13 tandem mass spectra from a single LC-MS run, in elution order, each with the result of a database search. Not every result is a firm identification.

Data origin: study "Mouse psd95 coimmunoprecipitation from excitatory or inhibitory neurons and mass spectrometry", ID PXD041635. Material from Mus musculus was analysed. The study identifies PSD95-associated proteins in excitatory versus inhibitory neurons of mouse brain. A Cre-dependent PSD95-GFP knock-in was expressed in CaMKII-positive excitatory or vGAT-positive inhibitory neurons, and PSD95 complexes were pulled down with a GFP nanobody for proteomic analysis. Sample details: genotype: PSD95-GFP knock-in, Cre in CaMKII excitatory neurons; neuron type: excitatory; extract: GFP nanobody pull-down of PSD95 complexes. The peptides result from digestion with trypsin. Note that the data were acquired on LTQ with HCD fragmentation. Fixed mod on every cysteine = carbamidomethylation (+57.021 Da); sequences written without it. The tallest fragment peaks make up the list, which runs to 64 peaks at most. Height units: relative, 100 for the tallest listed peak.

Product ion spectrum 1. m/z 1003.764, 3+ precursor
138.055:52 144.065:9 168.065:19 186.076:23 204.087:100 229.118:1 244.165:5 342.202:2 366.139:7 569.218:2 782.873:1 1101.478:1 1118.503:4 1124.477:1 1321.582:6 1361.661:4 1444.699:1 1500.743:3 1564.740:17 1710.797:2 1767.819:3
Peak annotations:
244.165,y2
229.118,b2
342.202,b3
1118.503,b10
1101.478,b10-NH3
138.055,HexNAc fragment
144.065,HexNAc fragment
168.065,HexNAc-2H2O
186.076,HexNAc-H2O
204.087,HexNAc
366.139,HexHexNAc
782.873,Y1++
1361.661,Y0
1564.740,Y1
1710.797,Y1+Fuc
1767.819,Y2
Candidate: VELVAM(ox)N(HexNAc5Hex3Fuc1)ETDPK
Certainty: 90%
Close rivals: none
Modified residues: oxidation on M6 and an N-glycan of composition HexNAc5Hex3Fuc1 on N7 | Elemental formula: C121H201N19O66S | Measured neutral mass: 3008.270 Da

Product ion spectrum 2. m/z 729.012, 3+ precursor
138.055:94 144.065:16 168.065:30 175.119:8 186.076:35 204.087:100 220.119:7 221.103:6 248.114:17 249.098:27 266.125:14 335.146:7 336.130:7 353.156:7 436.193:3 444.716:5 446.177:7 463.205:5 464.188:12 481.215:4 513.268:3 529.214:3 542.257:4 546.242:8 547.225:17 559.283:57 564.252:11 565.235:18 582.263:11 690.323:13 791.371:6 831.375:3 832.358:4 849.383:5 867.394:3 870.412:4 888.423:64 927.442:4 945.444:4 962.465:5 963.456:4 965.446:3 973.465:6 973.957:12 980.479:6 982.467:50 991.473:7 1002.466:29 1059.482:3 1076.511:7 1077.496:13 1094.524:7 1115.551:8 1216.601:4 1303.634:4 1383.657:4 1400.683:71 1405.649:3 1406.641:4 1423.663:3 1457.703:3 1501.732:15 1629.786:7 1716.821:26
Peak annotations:
175.119,y1
559.283,y5
690.323,y6
791.371,y7
888.423,y8
444.716,y8++
1002.466,y9
1115.551,y10
1216.601,y11
1303.634,y12
1400.683,y13
1501.732,y14
1629.786,y15
1716.821,y16
927.442,y17++
266.125,b2
353.156,b3
481.215,b4
582.263,b5
867.394,b8
980.479,b9
1094.524,b10
1423.663,b13
542.257,y5-NH3
870.412,y8-H2O
1383.657,y13-NH3
248.114,b2-H2O
249.098,b2-NH3
335.146,b3-H2O
336.130,b3-NH3
463.205,b4-H2O
464.188,b4-NH3
564.252,b5-H2O
565.235,b5-NH3
849.383,b8-H2O
962.465,b9-H2O
963.456,b9-NH3
1076.511,b10-H2O
1077.496,b10-NH3
1405.649,b13-H2O
1406.641,b13-NH3
831.375,b16-NH3++
138.055,HexNAc fragment
144.065,HexNAc fragment
168.065,HexNAc-2H2O
186.076,HexNAc-H2O
204.087,HexNAc
991.473,Y0++
513.268,PSTLN internal
Candidate: QHSQTPSTLNPTMPASER with O-linked sugar of composition HexNAc1 (+203.079 Da); the site is not settled
Certainty: 90%
Close rivals: none
Measured neutral mass: 2184.014 Da

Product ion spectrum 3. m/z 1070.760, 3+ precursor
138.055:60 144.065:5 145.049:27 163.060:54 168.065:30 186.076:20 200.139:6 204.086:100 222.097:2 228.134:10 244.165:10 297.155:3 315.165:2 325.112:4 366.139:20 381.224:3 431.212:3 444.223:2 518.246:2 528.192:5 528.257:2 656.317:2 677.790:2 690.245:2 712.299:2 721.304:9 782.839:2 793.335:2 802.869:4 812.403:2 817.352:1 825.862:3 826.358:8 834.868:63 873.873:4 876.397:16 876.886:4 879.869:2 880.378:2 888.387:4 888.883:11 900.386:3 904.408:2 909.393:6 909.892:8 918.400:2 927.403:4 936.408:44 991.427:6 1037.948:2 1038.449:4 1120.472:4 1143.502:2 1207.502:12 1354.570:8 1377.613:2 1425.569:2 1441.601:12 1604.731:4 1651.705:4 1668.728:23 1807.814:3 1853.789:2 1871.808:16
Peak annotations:
244.165,y2
381.224,y3
528.257,y4
656.317,y5
876.397,y7
991.427,y8
1120.472,y9
1207.502,y10
1354.570,y11
677.790,y11++
1441.601,y12
721.304,y12++
228.134,b2
315.165,b3
793.335,b7
1425.569,b12
812.403,y7-CH4SO
1143.502,y10-CH4SO
712.299,y12-H2O++
297.155,b3-H2O
444.223,b4-H2O
200.139,a2
138.055,HexNAc fragment
144.065,HexNAc fragment
168.065,HexNAc-2H2O
186.076,HexNAc-H2O
204.086,HexNAc
366.139,HexHexNAc
528.192,Hex2HexNAc
834.868,Y0++
936.408,Y1++
1037.948,Y2++
1668.728,Y0
1871.808,Y1
1038.449,Y2++ 13C
Candidate: N(HexNAc2Hex7)LSFSEDGYQM(ox)HPK isolated at M+1
Certainty: 90%
Close rivals: none
Modified residues: an N-glycan of composition HexNAc2Hex7 on N1 and oxidation on M11 | Elemental formula: C130H201N21O70S | Measured neutral mass: 3209.258 Da (M+1 peak)

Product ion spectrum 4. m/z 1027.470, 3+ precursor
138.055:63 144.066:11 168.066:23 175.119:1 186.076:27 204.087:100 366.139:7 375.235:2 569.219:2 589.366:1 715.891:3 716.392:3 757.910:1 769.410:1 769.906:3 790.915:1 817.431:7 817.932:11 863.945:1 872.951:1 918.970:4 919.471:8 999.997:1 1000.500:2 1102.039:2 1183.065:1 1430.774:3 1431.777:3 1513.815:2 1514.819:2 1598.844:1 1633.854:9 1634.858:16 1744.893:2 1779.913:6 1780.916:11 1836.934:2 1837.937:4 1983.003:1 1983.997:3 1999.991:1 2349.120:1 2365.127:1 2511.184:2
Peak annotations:
175.119,y1
375.235,y3
589.366,y5
138.055,HexNAc fragment
144.066,HexNAc fragment
168.066,HexNAc-2H2O
186.076,HexNAc-H2O
204.087,HexNAc
366.139,HexHexNAc
715.891,Y0++
817.431,Y1++
918.970,Y2++
999.997,Y3++
1430.774,Y0
1633.854,Y1
1779.913,Y1+Fuc
1836.934,Y2
1983.003,Y2+Fuc
716.392,Y0++ 13C
817.932,Y1++ 13C
919.471,Y2++ 13C
1000.500,Y3++ 13C
1431.777,Y0 13C
1634.858,Y1 13C
1780.916,Y1+Fuc 13C
1837.937,Y2 13C
1983.997,Y2+Fuc 13C
Candidate: VGKWEN(HexNAc5Hex3Fuc1)QTLSLR isolated at M+2
Certainty: 90%
Close rivals: none
Modified residues: an N-glycan of composition HexNAc5Hex3Fuc1 on N6 | Elemental formula: C127H208N24O63 | Measured neutral mass: 3079.388 Da (M+2 peak)

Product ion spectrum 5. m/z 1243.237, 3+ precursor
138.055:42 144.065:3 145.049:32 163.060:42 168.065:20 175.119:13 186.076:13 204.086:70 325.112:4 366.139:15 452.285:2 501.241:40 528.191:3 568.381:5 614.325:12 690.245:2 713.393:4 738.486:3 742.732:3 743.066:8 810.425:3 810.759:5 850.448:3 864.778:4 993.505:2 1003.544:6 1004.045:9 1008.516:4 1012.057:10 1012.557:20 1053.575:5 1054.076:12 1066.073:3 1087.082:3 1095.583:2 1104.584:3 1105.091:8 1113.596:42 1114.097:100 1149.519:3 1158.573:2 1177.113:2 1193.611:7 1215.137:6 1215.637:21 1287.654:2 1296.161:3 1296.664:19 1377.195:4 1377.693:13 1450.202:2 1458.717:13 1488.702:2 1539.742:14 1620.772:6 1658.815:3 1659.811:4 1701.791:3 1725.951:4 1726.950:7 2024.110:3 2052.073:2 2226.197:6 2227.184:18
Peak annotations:
175.119,y1
501.241,y4
614.325,y5
713.393,y6
850.448,y7
1008.516,y9
568.381,b5
738.486,b7
452.285,b4-NH3
138.055,HexNAc fragment
144.065,HexNAc fragment
168.065,HexNAc-2H2O
186.076,HexNAc-H2O
204.086,HexNAc
366.139,HexHexNAc
528.191,Hex2HexNAc
742.732,Y1+++
810.425,Y2+++
1012.057,Y0++
1113.596,Y1++
1215.137,Y2++
1296.161,Y3++
1377.195,Y4++
2226.197,Y1
743.066,Y1+++ 13C
810.759,Y2+++ 13C
1012.557,Y0++ 13C
1114.097,Y1++ 13C
1215.637,Y2++ 13C
1296.664,Y3++ 13C
1377.693,Y4++ 13C
2227.184,Y1 13C
Candidate: KLVQVGIYN(HexNAc2Hex8)GTHVIPNDR isolated at M+2
Certainty: 90%
Close rivals: none
Modified residues: an N-glycan of composition HexNAc2Hex8 on N9 | Elemental formula: C154H253N29O76 | Measured neutral mass: 3726.689 Da (M+2 peak)

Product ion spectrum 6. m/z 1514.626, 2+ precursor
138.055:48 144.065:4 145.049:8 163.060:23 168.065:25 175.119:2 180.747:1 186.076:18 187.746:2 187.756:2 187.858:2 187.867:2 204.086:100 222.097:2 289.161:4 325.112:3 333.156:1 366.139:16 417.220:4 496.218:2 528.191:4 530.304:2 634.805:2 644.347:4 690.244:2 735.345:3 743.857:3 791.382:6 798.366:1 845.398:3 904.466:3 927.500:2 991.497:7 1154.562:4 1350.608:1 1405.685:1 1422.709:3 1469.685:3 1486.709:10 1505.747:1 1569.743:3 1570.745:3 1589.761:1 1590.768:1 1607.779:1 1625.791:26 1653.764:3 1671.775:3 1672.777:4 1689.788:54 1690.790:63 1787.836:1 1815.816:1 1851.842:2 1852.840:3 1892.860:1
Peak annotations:
175.119,y1
289.161,y2
417.220,y3
530.304,y4
644.347,y5
791.382,y6
904.466,y7
991.497,y8
1154.562,y9
634.805,y10++
333.156,b3
496.218,b4
927.500,y8-CH4SO
138.055,HexNAc fragment
144.065,HexNAc fragment
168.065,HexNAc-2H2O
186.076,HexNAc-H2O
204.086,HexNAc
366.139,HexHexNAc
528.191,Hex2HexNAc
743.857,Y0++
845.398,Y1++
1486.709,Y0
1689.788,Y1
1892.860,Y2
1690.790,Y1 13C
Candidate: FAN(HexNAc2Hex7)YSIM(ox)NLQNR isolated at M+1
Certainty: 90%
Close rivals: none
Modified residues: an N-glycan of composition HexNAc2Hex7 on N3 and oxidation on M7 | Elemental formula: C122H195N21O65S | Measured neutral mass: 3027.237 Da (M+1 peak)

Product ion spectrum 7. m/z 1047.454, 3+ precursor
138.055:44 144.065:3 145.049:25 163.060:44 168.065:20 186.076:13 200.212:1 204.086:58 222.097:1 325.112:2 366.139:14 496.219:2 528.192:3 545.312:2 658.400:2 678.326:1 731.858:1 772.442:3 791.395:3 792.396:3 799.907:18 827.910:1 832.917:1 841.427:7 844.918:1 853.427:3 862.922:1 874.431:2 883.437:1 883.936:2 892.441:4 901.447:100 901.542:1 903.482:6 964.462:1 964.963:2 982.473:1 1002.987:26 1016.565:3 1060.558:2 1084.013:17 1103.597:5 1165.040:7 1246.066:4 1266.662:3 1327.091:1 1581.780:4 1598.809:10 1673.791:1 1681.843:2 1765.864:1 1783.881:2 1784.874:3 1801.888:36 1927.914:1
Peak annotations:
545.312,y4
658.400,y5
772.442,y6
903.482,y7
1016.565,y8
1103.597,y9
1266.662,y10
496.219,b4
678.326,b6-H2O
138.055,HexNAc fragment
144.065,HexNAc fragment
168.065,HexNAc-2H2O
186.076,HexNAc-H2O
204.086,HexNAc
366.139,HexHexNAc
528.192,Hex2HexNAc
799.907,Y0++
901.447,Y1++
1002.987,Y2++
1084.013,Y3++
1165.040,Y4++
1246.066,Y5++
1598.809,Y0
1801.888,Y1
Candidate: FAN(HexNAc2Hex7)YSIMNLQNRK isolated at M+1
Certainty: 90%
Close rivals: none
Modified residues: an N-glycan of composition HexNAc2Hex7 on N3 | Elemental formula: C128H207N23O65S | Measured neutral mass: 3139.340 Da (M+1 peak)

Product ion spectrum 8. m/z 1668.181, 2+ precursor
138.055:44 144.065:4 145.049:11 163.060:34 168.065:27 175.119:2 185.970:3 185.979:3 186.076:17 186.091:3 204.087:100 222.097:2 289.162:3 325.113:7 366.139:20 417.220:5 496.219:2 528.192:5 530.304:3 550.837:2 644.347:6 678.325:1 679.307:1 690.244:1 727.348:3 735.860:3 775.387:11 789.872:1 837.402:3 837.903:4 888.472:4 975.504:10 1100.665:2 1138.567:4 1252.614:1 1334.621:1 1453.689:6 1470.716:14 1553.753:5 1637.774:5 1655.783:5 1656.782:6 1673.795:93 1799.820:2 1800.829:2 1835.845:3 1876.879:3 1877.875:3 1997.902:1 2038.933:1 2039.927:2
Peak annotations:
175.119,y1
289.162,y2
417.220,y3
530.304,y4
644.347,y5
775.387,y6
888.472,y7
975.504,y8
1138.567,y9
1252.614,y10
496.219,b4
678.325,b6-H2O
679.307,b6-NH3
138.055,HexNAc fragment
144.065,HexNAc fragment
168.065,HexNAc-2H2O
186.076,HexNAc-H2O
204.087,HexNAc
366.139,HexHexNAc
528.192,Hex2HexNAc
735.860,Y0++
837.402,Y1++
1470.716,Y0
1673.795,Y1
1876.879,Y2
2038.933,Y3
837.903,Y1++ 13C
1877.875,Y2 13C
2039.927,Y3 13C
Candidate: FAN(HexNAc2Hex9)YSIMNLQNR
Certainty: 90%
Close rivals: none
Modified residues: an N-glycan of composition HexNAc2Hex9 on N3 | Elemental formula: C134H215N21O74S | Measured neutral mass: 3334.347 Da

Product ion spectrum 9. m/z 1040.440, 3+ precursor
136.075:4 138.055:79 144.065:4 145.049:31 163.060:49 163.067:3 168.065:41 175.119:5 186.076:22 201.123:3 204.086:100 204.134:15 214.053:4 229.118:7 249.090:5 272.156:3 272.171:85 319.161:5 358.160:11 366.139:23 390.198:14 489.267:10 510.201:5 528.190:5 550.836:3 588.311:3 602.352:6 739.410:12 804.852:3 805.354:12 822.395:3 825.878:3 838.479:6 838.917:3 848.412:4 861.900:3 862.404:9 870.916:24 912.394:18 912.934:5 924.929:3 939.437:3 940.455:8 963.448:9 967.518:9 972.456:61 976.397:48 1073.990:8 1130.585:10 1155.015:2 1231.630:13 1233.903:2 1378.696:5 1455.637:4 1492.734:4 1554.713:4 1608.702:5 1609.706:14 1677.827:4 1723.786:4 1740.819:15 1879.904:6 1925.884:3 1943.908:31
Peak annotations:
204.134,y2
319.161,y3
390.198,y4
489.267,y5
602.352,y6
739.410,y7
838.479,y8
967.518,y9
1130.585,y10
1231.630,y11
1378.696,y12
1492.734,y13
249.090,b2
510.201,b4
138.055,HexNAc fragment
144.065,HexNAc fragment
168.065,HexNAc-2H2O
186.076,HexNAc-H2O
204.086,HexNAc
366.139,HexHexNAc
528.190,Hex2HexNAc
870.916,Y0++
972.456,Y1++
1073.990,Y2++
1155.015,Y3++
1740.819,Y0
1943.908,Y1
201.123,EV-CO internal
229.118,EV internal
136.075,imm(Y)
Candidate: TM(ox)N(HexNAc2Hex6)FTYEVHLVADGK
Certainty: 90%
Close rivals: none
Modified residues: oxidation on M2 and an N-glycan of composition HexNAc2Hex6 on N3 | Elemental formula: C129H203N21O65S | Measured neutral mass: 3118.298 Da

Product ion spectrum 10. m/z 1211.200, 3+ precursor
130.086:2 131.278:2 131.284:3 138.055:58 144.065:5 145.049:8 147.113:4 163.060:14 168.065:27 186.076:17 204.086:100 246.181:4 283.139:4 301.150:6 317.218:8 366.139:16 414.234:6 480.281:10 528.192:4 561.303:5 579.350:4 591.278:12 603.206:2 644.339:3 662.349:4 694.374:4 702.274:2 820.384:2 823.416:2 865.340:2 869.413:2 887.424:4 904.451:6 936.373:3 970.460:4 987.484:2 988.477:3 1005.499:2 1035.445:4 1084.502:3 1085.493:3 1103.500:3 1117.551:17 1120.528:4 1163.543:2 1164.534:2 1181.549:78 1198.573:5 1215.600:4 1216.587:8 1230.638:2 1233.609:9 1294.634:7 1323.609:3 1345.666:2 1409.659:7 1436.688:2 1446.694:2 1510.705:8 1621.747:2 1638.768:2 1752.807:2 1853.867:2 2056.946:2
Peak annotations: none
Candidate: no confident match
Measured neutral mass: 3630.578 Da

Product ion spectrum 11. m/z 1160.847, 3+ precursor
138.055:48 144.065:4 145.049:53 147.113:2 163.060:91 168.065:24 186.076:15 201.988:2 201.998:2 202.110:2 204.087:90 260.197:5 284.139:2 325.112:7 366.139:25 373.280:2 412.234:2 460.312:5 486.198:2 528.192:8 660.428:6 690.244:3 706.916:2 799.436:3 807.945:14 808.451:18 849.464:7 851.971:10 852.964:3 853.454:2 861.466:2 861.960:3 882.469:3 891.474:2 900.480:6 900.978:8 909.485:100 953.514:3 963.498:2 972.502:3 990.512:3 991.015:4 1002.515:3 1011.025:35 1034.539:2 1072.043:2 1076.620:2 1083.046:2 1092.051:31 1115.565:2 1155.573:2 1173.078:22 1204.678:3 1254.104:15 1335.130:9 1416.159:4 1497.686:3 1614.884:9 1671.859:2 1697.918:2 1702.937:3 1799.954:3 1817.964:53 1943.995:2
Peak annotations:
147.113,y1
260.197,y2
373.280,y3
460.312,y4
660.428,y6
706.916,y12++
486.198,b4
1155.573,b10
138.055,HexNAc fragment
144.065,HexNAc fragment
168.065,HexNAc-2H2O
186.076,HexNAc-H2O
204.087,HexNAc
366.139,HexHexNAc
528.192,Hex2HexNAc
807.945,Y0++
909.485,Y1++
1011.025,Y2++
1092.051,Y3++
1173.078,Y4++
1254.104,Y5++
1614.884,Y0
1817.964,Y1
284.139,PW internal
412.234,PWK internal
808.451,Y0++ 13C
Candidate: DSPWKQN(HexNAc2Hex9)VSLSILK isolated at M+1
Certainty: 90%
Close rivals: none
Modified residues: an N-glycan of composition HexNAc2Hex9 on N7 | Elemental formula: C143H235N21O77 | Measured neutral mass: 3479.519 Da (M+1 peak)

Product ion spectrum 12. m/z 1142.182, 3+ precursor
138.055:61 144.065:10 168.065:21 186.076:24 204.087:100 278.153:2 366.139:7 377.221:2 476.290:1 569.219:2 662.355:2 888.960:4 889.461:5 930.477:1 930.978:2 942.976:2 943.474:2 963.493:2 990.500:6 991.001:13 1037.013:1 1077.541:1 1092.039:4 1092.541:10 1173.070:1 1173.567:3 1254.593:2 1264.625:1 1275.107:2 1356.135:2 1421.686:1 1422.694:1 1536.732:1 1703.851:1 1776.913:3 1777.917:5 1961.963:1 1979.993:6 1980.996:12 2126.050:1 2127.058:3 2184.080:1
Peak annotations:
278.153,y2
377.221,y3
476.290,y4
662.355,y6
963.493,y9
1077.541,y10
1421.686,y13
138.055,HexNAc fragment
144.065,HexNAc fragment
168.065,HexNAc-2H2O
186.076,HexNAc-H2O
204.087,HexNAc
366.139,HexHexNAc
888.960,Y0++
990.500,Y1++
1092.039,Y2++
1173.070,Y3++
1776.913,Y0
1979.993,Y1
2126.050,Y1+Fuc
889.461,Y0++ 13C
991.001,Y1++ 13C
1092.541,Y2++ 13C
1422.694,y13 13C
1777.917,Y0 13C
1980.996,Y1 13C
2127.058,Y1+Fuc 13C
Candidate: KIN(HexNAc5Hex3Fuc1)GTWNGMIGEVVMK
Certainty: 90%
Close rivals: none
Modified residues: an N-glycan of composition HexNAc5Hex3Fuc1 on N3 | Elemental formula: C142H234N26O66S2 | Measured neutral mass: 3423.524 Da

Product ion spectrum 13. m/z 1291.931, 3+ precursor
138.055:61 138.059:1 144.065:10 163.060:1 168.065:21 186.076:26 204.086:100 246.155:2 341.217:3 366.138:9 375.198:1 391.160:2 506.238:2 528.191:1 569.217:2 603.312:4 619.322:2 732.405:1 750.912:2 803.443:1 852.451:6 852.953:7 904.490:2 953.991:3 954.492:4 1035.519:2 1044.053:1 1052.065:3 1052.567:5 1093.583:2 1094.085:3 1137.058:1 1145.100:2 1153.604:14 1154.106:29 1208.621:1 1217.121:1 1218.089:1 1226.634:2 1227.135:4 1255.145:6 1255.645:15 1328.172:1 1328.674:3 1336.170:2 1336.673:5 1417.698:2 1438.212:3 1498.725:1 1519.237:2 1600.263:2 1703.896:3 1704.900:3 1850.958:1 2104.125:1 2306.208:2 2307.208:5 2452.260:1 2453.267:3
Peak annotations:
246.155,y2
375.198,y3
506.238,y4
619.322,y5
732.405,y6
803.443,y7
904.490,y8
750.912,y14++
341.217,b3
603.312,b5
138.055,HexNAc fragment
144.065,HexNAc fragment
168.065,HexNAc-2H2O
186.076,HexNAc-H2O
204.086,HexNAc
366.138,HexHexNAc
528.191,Hex2HexNAc
1052.065,Y0++
1153.604,Y1++
1226.634,Y1+Fuc++
1255.145,Y2++
1328.172,Y2+Fuc++
1336.170,Y3++
2306.208,Y1
2452.260,Y1+Fuc
391.160,QFD internal
1052.567,Y0++ 13C
1154.106,Y1++ 13C
1227.135,Y1+Fuc++ 13C
1255.645,Y2++ 13C
1328.674,Y2+Fuc++ 13C
1336.673,Y3++ 13C
2307.208,Y1 13C
2453.267,Y1+Fuc 13C
Candidate: VLQFDPGTKN(HexNAc4Hex5Fuc1)VTALLMEAR isolated at M+2
Certainty: 90%
Close rivals: none
Modified residues: an N-glycan of composition HexNAc4Hex5Fuc1 on N10 | Elemental formula: C161H267N29O77S | Measured neutral mass: 3872.771 Da (M+2 peak)